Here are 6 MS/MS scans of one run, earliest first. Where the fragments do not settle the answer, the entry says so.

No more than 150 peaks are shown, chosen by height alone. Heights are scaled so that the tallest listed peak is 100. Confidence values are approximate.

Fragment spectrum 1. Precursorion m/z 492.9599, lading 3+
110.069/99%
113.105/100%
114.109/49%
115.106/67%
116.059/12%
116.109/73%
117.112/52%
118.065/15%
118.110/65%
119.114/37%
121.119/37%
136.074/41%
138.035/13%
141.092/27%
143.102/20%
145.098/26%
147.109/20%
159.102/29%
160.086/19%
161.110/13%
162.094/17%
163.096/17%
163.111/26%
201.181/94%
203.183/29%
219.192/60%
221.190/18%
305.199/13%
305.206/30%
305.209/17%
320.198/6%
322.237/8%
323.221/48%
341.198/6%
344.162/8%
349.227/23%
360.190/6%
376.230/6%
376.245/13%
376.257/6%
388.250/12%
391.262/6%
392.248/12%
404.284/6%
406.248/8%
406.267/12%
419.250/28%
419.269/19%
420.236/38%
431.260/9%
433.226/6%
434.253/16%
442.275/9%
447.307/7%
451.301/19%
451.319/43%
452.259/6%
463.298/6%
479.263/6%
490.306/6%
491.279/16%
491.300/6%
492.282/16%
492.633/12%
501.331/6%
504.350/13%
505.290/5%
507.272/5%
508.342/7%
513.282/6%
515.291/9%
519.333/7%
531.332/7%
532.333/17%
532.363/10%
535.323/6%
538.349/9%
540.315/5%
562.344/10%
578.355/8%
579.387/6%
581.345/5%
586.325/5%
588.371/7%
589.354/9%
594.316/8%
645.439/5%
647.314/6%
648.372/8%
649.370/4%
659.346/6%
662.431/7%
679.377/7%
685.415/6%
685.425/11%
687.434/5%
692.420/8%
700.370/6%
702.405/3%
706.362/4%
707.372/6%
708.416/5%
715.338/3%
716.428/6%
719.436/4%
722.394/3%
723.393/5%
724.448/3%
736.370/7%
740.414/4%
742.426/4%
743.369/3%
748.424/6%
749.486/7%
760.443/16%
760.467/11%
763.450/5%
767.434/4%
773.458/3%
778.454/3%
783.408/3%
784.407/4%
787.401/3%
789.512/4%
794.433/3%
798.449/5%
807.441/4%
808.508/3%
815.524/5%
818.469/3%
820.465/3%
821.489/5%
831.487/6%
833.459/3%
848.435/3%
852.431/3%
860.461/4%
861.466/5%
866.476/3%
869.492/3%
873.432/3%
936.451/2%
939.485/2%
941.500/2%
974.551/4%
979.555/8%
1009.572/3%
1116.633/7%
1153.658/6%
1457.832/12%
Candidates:
- (+304.21)-NILDHQK(+304.21) at M+1, probability 0.55
- something unlisted, probability 0.45
Neutral mass: 1475.858 Da (M+1 peak)
Annotation:
* 113.105 = reporter
* 110.069 = imm. H
* 116.109 = reporter
* 115.106 = reporter
* 118.110 = reporter
* 117.112 = reporter
* 114.109 = reporter
* 451.319 = y1
* 121.119 = reporter
* 119.114 = reporter
* 419.250 = b1
* 532.333 = b2
* 305.209 = tag ion
* 760.443 = b4
* 562.344 = y2-NH3
* 513.282 = b6++
* 716.428 = y3
* 742.426 = b4-H2O

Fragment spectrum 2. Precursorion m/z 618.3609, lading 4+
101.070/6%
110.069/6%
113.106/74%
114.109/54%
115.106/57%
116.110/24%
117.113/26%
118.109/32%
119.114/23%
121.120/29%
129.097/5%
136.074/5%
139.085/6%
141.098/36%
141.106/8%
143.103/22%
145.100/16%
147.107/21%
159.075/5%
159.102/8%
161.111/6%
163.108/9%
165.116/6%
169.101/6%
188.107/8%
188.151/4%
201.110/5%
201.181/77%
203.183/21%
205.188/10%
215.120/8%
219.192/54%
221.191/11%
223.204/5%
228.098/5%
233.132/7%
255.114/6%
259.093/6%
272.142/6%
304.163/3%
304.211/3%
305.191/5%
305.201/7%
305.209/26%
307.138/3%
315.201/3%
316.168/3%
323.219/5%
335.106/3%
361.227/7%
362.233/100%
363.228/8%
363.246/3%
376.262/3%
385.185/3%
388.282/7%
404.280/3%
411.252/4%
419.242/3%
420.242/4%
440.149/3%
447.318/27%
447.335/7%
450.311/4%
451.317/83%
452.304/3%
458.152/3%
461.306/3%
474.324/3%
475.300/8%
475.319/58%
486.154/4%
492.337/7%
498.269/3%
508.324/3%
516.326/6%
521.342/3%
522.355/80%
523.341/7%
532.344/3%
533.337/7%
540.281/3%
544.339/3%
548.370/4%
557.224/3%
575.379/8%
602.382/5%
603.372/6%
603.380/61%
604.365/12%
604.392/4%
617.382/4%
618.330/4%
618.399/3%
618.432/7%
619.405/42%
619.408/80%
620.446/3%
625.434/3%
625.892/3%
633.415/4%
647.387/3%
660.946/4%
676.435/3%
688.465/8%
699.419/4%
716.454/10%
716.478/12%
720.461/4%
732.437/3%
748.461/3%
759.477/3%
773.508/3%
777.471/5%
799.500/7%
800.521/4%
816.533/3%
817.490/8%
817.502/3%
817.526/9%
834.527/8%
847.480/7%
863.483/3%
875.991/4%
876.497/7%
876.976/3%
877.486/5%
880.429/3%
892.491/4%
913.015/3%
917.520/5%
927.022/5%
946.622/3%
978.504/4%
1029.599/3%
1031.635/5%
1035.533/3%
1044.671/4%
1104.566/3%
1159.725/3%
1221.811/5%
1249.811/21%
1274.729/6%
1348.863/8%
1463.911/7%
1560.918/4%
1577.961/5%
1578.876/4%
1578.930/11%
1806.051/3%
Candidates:
- (+304.21)-GIQLTK(+304.21)VDDN(+0.98)GTPAK(+304.21), probability 0.98
Modified residues: an iTRAQ 8-plex tag on the N-terminus, an iTRAQ 8-plex tag on K6, deamidation on N10 and an iTRAQ 8-plex tag on K15
Molecular formula: C87[13C]21H184N27[15N]3O34
Precursor error: -2.5 ppm
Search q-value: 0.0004
Neutral mass: 2469.414 Da
Annotation:
* 362.233 = b1
* 451.317 = y1
* 522.355 = y2
* 113.106 = reporter
* 603.380 = b3
* 475.319 = b2
* 115.106 = reporter
* 114.109 = reporter
* 118.109 = reporter
* 121.120 = reporter
* 447.318 = a2
* 305.209 = tag ion
* 117.113 = reporter
* 116.110 = reporter
* 119.114 = reporter
* 1249.811 = b6
* 1578.930 = b9
* 716.454 = b4
* 1348.863 = b7
* 575.379 = a3
* 688.465 = a4
* 847.480 = b10++
* 876.497 = b11++ 13C
* 799.500 = b5-H2O
* 1463.911 = b8
* 101.070 = imm. Q
* 917.520 = b12-H2O++
* 777.471 = y5
* 1221.811 = a6
* 159.075 = GT internal
* 602.382 = y3-NH3
* 720.461 = y4
* 875.991 = b11++
* 1560.918 = b9-H2O
* 892.491 = y6
* 759.477 = y5-H2O
* 1104.566 = y8-H2O
* 817.502 = b5

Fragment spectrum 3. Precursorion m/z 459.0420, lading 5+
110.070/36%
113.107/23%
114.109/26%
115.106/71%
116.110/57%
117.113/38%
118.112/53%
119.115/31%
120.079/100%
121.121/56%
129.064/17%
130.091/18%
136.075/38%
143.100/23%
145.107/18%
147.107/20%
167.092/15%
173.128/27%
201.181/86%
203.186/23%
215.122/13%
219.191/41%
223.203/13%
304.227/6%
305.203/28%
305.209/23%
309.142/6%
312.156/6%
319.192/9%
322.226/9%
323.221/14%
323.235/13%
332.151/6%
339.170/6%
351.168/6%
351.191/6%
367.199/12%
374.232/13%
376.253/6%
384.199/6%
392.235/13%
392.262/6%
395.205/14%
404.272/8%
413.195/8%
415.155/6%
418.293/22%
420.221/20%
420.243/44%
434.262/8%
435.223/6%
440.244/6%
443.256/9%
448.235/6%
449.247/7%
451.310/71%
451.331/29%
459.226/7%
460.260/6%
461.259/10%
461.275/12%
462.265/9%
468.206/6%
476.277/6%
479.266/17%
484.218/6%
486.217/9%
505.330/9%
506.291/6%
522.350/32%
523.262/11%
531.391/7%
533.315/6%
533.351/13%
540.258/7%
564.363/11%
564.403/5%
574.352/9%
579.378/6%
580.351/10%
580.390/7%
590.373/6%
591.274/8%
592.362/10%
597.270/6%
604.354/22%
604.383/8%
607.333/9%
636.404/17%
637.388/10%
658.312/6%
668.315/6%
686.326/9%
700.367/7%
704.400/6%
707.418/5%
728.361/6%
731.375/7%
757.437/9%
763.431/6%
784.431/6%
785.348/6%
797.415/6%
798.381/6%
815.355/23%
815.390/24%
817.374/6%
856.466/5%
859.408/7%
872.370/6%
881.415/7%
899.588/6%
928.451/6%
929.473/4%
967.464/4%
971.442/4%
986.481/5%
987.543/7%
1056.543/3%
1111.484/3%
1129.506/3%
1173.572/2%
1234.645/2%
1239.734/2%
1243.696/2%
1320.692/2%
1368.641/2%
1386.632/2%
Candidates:
- TVGHAGYELGADASGVVAGGAK(+304.21), probability 0.90
Modified residues: an iTRAQ 8-plex tag on K22
Molecular formula: C92[13C]7H159N28[15N]O33
Precursor error: -5.4 ppm
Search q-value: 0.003
Neutral mass: 2290.174 Da
Annotation:
* 451.310 = y1
* 115.106 = reporter
* 116.110 = reporter
* 121.121 = reporter
* 118.112 = reporter
* 117.113 = reporter
* 136.075 = imm. Y
* 110.070 = imm. H
* 522.350 = y2
* 119.115 = reporter
* 173.128 = a2
* 114.109 = reporter
* 113.107 = reporter
* 815.355 = b8
* 636.404 = y4
* 395.205 = b4
* 523.262 = b6
* 505.330 = y2-NH3
* 686.326 = b7
* 668.315 = b7-H2O
* 579.378 = y3
* 448.235 = b5-H2O
* 928.451 = b9
* 967.464 = b10-H2O
* 1368.641 = b15-H2O
* 1386.632 = b15

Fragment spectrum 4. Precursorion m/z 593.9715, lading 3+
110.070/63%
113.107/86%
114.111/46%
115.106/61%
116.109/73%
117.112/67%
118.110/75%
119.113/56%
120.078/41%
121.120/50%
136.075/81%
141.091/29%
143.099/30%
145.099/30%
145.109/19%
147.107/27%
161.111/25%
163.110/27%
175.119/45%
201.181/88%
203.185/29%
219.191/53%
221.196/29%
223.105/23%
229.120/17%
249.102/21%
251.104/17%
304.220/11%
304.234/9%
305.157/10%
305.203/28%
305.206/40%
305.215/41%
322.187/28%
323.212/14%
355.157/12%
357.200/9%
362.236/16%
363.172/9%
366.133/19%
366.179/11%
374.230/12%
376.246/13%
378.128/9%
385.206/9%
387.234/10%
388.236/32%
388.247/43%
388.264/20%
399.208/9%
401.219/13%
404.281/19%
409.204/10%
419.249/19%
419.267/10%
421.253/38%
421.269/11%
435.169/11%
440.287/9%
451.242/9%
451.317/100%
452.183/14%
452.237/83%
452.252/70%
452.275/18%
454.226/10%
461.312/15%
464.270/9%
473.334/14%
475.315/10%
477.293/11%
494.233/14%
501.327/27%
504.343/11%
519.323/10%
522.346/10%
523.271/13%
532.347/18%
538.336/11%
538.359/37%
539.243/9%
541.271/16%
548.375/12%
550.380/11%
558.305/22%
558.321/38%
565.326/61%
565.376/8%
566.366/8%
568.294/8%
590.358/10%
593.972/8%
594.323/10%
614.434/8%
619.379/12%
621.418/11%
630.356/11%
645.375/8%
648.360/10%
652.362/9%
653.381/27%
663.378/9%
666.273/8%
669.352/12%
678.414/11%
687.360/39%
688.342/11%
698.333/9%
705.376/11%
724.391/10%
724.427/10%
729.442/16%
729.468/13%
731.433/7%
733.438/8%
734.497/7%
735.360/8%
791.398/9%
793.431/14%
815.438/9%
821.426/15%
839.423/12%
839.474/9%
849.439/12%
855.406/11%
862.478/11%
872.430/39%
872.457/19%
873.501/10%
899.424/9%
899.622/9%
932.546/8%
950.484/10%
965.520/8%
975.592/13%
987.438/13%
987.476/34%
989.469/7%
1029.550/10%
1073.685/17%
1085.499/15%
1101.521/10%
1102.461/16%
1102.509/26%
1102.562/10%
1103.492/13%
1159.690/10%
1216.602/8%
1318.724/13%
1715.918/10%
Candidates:
- (+304.21)-M(+15.99)LLDN(+0.98)GQEHVFR, probability 0.90
Modified residues: an iTRAQ 8-plex tag on the N-terminus, oxidation on M1 and deamidation on N5
Molecular formula: C70[13C]7H122N21[15N]O24S
Precursor error: -0.1 ppm
Neutral mass: 1778.893 Da
Annotation:
* 113.107 = reporter
* 118.110 = reporter
* 116.109 = reporter
* 452.252 = b1
* 117.112 = reporter
* 110.070 = imm. H
* 115.106 = reporter
* 565.326 = b2
* 119.113 = reporter
* 121.120 = reporter
* 114.111 = reporter
* 175.119 = y1
* 305.215 = tag ion
* 687.360 = y5
* 872.430 = y7
* 558.321 = y4
* 421.253 = y3
* 987.476 = y8
* 322.187 = y2
* 1102.509 = y9
* 729.442 = b4-CH4SO
* 793.431 = b4
* 494.233 = y8++
* 669.352 = y5-H2O
* 366.179 = EHV internal
* 678.414 = b3
* 855.406 = y7-NH3
* 305.157 = y2-NH3
* 1029.550 = b7-CH4SO
* 399.208 = y6-H2O++
* 593.972 = precursor+++

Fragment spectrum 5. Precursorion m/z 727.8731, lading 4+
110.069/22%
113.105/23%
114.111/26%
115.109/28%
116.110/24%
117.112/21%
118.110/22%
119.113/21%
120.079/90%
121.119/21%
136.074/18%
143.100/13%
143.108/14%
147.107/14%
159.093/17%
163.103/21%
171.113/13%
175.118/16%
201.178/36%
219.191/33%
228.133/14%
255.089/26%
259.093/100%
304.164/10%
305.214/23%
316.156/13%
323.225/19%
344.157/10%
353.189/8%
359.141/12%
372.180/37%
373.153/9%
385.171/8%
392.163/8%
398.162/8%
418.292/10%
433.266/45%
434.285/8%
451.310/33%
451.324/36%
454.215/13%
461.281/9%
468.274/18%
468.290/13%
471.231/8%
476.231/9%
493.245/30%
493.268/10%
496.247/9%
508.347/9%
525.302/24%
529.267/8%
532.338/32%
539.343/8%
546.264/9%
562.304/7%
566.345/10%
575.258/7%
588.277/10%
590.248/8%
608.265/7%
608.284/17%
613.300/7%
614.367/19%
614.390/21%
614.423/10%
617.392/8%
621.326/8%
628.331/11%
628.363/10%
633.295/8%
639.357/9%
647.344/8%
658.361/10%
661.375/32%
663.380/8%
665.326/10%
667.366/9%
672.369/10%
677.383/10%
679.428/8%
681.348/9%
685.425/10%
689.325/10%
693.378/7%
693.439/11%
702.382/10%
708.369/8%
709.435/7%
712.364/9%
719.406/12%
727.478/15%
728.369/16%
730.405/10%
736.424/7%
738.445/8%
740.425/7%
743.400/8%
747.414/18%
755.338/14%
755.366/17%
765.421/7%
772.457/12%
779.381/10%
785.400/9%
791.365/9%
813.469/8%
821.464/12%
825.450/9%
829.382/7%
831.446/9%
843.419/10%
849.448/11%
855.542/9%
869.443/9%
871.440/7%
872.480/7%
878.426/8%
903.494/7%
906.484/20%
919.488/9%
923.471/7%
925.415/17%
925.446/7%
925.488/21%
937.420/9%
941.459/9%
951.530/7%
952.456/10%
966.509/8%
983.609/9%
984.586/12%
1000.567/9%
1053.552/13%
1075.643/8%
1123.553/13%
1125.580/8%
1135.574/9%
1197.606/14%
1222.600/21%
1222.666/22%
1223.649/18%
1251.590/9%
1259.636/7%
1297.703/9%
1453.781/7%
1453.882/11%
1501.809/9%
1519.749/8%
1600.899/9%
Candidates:
- (+304.21)-QVESTGFSGVQNFPTVGLFDGNFR at M+1, probability 0.95
Modified residues: an iTRAQ 8-plex tag on the N-terminus
Molecular formula: C124[13C]7H195N34[15N]O40
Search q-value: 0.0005
Neutral mass: 2907.463 Da (M+1 peak)
Annotation:
* 433.266 = b1
* 661.375 = b3
* 532.338 = b2
* 493.245 = y4
* 115.109 = reporter
* 114.111 = reporter
* 116.110 = reporter
* 113.105 = reporter
* 118.110 = reporter
* 1222.600 = y11
* 119.113 = reporter
* 117.112 = reporter
* 121.119 = reporter
* 906.484 = b6
* 608.284 = y5
* 175.118 = y1
* 755.338 = y6
* 1197.606 = b9
* 454.215 = y8-H2O++
* 1053.552 = b7
* 1123.553 = b8-NH3
* 821.464 = a5
* 849.448 = b5
* 730.405 = b4-H2O
* 476.231 = y4-NH3
* 831.446 = b5-H2O
* 1125.580 = y10
* 925.446 = y8

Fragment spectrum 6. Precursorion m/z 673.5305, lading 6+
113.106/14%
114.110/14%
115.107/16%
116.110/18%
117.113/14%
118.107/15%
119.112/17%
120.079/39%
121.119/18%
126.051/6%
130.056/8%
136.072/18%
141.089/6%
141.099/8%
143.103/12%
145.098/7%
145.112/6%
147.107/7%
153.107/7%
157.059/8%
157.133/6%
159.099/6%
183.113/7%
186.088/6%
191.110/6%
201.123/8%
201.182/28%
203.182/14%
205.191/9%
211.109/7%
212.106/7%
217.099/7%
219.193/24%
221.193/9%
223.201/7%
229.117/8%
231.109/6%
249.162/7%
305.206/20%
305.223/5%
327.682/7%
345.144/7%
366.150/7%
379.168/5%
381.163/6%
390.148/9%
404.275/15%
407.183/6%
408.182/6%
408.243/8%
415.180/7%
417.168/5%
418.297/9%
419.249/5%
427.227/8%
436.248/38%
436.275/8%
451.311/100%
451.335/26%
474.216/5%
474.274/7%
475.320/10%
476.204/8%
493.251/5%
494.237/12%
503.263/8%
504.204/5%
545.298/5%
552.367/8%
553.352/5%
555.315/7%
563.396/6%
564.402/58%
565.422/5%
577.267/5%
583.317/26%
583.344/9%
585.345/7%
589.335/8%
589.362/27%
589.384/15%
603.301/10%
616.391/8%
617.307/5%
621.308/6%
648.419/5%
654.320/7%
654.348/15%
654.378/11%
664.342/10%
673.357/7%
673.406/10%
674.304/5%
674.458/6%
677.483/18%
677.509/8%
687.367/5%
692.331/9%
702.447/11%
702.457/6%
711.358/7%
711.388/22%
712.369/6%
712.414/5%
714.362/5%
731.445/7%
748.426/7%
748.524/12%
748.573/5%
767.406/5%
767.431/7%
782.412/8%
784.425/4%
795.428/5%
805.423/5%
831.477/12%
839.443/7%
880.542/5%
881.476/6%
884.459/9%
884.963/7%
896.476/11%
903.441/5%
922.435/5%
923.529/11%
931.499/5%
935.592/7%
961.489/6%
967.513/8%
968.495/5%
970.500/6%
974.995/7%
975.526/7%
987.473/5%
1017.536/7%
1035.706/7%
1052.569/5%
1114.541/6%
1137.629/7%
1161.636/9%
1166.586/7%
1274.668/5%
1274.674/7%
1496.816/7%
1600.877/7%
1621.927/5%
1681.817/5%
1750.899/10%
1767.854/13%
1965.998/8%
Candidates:
- (+304.21)-MFAGAGGALGHPPPDSPTLDSSEQVYISSLALLK(+304.21) at M+1, probability 0.85
- something unlisted, probability 0.15
Modified residues: an iTRAQ 8-plex tag on the N-terminus and an iTRAQ 8-plex tag on K34
Molecular formula: C167[13C]14H288N44[15N]2O55S
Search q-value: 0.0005
Neutral mass: 4035.139 Da (M+1 peak)
Annotation:
* 451.311 = y1
* 564.402 = y2
* 436.248 = b1
* 583.317 = b2
* 711.388 = b4
* 677.483 = y3
* 121.119 = reporter
* 116.110 = reporter
* 119.112 = reporter
* 115.107 = reporter
* 654.348 = b3
* 118.107 = reporter
* 114.110 = reporter
* 117.113 = reporter
* 113.106 = reporter
* 1767.854 = b16
* 748.524 = y4
* 896.476 = b7
* 884.459 = b16++
* 782.412 = b5
* 1965.998 = b18
* 967.513 = b8
* 1274.674 = b11
* 839.443 = b6
* 884.963 = b16++ 13C
* 186.088 = GAG internal

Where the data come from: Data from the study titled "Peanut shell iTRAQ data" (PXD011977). The origin of the sample is Arachis hypogaea. Experimental condition: run type: fraction series; material: shell; extract: high-pH reversed-phase peptide fraction; itraq channels: mixed treatment conditions. Digestion enzyme: trypsin. Source instrument: TripleTOF 5600.